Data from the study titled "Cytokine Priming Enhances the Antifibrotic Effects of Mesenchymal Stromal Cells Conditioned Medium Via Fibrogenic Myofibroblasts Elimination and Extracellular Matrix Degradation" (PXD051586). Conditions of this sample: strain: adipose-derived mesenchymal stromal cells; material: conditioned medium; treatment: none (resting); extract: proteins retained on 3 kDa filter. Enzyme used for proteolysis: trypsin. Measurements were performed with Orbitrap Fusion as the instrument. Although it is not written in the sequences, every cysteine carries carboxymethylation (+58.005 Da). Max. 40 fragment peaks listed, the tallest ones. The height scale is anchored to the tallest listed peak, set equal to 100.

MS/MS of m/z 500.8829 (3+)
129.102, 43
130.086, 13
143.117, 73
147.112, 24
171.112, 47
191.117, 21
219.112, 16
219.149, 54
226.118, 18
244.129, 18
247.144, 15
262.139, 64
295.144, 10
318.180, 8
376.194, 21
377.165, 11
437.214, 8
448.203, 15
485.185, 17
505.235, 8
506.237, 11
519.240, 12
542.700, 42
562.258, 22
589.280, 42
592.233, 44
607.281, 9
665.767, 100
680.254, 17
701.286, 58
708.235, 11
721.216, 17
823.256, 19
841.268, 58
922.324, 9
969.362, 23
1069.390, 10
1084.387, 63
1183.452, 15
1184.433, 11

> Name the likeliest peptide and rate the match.
#1 VAFVDKCCAADDK, 0.99

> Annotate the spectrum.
{"y1 +K": 147.112, "y2 +D": 262.139, "y3 +D": 377.165, "y4 +A": 448.203, "y5 +A": 519.240, "y6 +C": 680.254, "y7 +C": 841.268, "y8 +K": 969.362, "y8(2+)": 485.185, "y9 +D": 1084.387, "y9(2+)": 542.700, "y10 +V": 1183.452, "y10(2+)": 592.233, "y11(2+) +F": 665.767, "y12(2+) +A": 701.286, "b2 +VA": 171.112, "b3 +F": 318.180, "y1-18": 129.102, "y1-17": 130.086, "y2-18": 244.129, "y7-18": 823.256, "a2": 143.117, "int. AF-28": 191.117, "int. AF": 219.112, "int. FV-28": 219.149, "int. FV": 247.144}

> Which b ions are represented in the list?
b2 and b3.

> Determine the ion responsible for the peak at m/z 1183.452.
m/z 1183.452 is identified as y10, representing the last 10 residues (VDKCCAADDK), charge 1+.